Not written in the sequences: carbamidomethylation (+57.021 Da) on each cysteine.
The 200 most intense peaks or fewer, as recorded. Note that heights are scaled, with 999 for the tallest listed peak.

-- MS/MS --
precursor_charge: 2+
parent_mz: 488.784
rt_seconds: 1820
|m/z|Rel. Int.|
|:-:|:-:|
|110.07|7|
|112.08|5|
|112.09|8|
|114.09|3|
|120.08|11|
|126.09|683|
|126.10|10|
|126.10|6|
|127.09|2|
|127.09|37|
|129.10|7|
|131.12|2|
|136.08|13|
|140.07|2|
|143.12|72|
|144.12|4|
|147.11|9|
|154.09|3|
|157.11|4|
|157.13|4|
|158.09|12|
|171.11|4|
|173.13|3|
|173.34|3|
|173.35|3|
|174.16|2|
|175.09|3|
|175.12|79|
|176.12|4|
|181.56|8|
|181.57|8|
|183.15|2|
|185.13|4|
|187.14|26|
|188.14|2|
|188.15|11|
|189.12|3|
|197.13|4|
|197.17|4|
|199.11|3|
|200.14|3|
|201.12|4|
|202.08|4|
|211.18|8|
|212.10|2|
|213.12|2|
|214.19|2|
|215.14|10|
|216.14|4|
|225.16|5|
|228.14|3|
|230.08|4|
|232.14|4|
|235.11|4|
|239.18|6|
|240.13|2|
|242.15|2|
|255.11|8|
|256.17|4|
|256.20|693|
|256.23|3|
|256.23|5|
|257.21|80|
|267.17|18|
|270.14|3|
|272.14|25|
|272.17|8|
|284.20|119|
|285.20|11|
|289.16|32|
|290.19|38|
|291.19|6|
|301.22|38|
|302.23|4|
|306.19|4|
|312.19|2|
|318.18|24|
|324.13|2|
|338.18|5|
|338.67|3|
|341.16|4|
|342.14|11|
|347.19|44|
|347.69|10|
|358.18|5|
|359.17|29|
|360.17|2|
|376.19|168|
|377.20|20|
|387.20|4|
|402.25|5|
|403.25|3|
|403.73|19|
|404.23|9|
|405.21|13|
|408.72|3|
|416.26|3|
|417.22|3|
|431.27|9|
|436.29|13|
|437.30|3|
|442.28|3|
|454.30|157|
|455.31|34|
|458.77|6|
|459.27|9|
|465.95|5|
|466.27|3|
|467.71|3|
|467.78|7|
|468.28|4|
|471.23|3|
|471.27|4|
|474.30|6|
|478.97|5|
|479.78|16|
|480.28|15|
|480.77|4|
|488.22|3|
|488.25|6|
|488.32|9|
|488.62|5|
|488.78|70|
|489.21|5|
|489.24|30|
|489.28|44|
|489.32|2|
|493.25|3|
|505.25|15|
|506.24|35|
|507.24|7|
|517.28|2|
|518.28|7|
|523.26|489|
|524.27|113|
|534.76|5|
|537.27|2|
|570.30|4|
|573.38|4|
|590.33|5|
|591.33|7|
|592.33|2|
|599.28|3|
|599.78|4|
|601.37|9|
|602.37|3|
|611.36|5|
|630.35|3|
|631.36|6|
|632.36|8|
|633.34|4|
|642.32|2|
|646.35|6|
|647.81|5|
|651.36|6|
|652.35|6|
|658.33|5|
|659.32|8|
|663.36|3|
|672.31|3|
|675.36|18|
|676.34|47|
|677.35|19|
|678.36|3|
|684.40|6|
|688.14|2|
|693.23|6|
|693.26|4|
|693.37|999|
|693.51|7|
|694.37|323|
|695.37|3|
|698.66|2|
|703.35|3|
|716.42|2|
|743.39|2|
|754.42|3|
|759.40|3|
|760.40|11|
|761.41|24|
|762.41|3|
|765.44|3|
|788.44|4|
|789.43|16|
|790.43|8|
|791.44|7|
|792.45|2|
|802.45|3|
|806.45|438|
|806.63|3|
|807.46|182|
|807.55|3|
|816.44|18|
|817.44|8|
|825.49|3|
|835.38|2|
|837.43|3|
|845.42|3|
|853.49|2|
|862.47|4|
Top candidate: K(+42.01)LK(+42.01)FSNR 90%
Chemical formula: C44H73N13O12
Calculated mass: 975.5502 Da
Explained intensity: 88%
From protein: Fatty acid synthase subunit beta (FAS1, P07149)
Order not shown by the fragments: none
Peak annotations: 112.09 imm(R-NH3), 120.08 imm(F), 126.09 imm(K(ac)-NH3), 143.12 a1+, 144.12 a1+ isotope, 157.11 y1-H2O+, 158.09 y1-NH3+, 175.12 y1+, 176.12 y1+ isotope, 202.08 int(SN), 235.11 int(FS), 256.20 a2+, 257.21 a2+ isotope, 267.17 b2-NH3+, 272.14 y2-NH3+, 284.20 b2+, 285.20 b2+ isotope, 289.16 y2+, 290.19 int(K(+42.01)F-CO), 291.19 int(K(+42.01)F-CO) isotope, 318.18 int(K(+42.01)F), 338.18 y5-H2O++, 338.67 y5-NH3++, 347.19 y5++, 347.69 y5++ isotope, 358.18 y3-H2O+, 359.17 y3-NH3+, 360.17 y3-NH3+ isotope, 376.19 y3+, 377.20 y3+ isotope, 387.20 int(K(+42.01)FS-H2O), 403.73 y6++, 404.23 y6++ isotope, 405.21 int(K(+42.01)FS), 431.27 int(LK(+42.01)F), 436.29 b3-H2O+, 437.30 b3-H2O+ isotope, 454.30 b3+, 455.31 b3+ isotope, 479.78 p-H2O++, 480.28 p-H2O++ isotope, 488.78 p++, 489.28 p++ isotope, 505.25 y4-H2O+, 506.24 y4-NH3+, 507.24 y4-NH3+ isotope, 523.26 y4+, 524.27 y4+ isotope, 573.38 a4+, 601.37 b4+, 602.37 b4+ isotope, 675.36 y5-H2O+, 676.34 y5-NH3+, 677.35 y5-NH3+ isotope, 693.37 y5+, 694.37 y5+ isotope, 695.37 y5+ 2nd isotope, 788.44 y6-H2O+, 789.43 y6-NH3+, 790.43 y6-NH3+ isotope, 802.45 b6+, 806.45 y6+, 807.46 y6+ isotope

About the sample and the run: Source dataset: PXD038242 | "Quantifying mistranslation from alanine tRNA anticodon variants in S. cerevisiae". The origin of the sample is Saccharomyces cerevisiae. Sample conditions: material: cells; medium: medium lacking leucine and uracil. Enzyme: trypsin. The fragmentation method was HCD, and the measurements were made on Orbitrap Eclipse.